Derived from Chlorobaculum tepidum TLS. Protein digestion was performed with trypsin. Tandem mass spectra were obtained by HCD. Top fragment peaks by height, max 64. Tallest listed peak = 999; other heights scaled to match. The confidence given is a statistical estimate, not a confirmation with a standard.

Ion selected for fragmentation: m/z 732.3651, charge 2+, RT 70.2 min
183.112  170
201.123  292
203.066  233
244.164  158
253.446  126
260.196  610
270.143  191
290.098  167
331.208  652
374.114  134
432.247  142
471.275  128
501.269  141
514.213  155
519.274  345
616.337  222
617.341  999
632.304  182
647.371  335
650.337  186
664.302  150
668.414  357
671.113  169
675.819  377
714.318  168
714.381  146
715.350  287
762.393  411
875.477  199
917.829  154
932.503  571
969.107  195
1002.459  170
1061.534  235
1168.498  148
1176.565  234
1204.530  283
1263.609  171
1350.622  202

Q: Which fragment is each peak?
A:
260.196 y2
432.247 y4
519.274 y5
647.371 y6
762.393 y7
875.477 y8
932.503 y9
1061.534 y10
1176.565 y11
1263.609 y12
632.304 y12++
1350.622 y13
675.819 y13++
201.123 b2
1204.530 b12
501.269 y5-H2O
183.112 b2-H2O
270.143 b3-H2O
514.213 b5-H2O
203.066 int(SD)
290.098 int(SSD)

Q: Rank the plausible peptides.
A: LSSDEGLDKSGDLK 0.99

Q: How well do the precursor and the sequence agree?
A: Error +0.4 ppm vs. calculated m/z 732.3648.